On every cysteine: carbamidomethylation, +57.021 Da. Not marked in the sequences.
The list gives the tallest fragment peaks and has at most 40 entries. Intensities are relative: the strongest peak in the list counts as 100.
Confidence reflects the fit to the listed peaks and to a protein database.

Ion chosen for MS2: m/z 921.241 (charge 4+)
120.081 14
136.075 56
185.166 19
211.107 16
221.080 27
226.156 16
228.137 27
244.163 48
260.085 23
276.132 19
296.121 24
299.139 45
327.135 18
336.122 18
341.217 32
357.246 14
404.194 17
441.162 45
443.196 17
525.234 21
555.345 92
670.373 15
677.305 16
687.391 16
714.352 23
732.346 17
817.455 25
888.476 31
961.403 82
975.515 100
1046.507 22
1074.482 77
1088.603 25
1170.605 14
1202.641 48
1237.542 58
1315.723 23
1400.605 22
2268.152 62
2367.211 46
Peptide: LVQFQAPHLTGPHLGLESGNGGGVINLSAFDPTLPK
Confidence in the match: probable, 90%
Modifications: none | Matched intensity: 50% | Precursor neutral mass: 3680.935 Da
Labelled peaks: 120.081 [imm F] | 185.166 [a2+] | 226.156 [y2-H2O+] | 244.163 [y2+] | 276.132 [internal QF] | 341.217 [b3+] | 357.246 [y3+] | 404.194 [internal QFQ] | 555.345 [y5+] | 670.373 [y6+] | 687.391 [b6+] | 817.455 [y7+] | 888.476 [y8+] | 975.515 [y9+] | 1088.603 [y10+] | 1202.641 [y11+] | 1315.723 [y12+] | 2268.152 [b23+] | 2367.211 [b24+]

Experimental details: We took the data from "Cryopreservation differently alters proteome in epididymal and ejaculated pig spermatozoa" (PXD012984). In terms of species, the sample is from Sus scrofa domesticus. The digestion used trypsin. Instrument | TripleTOF 5600.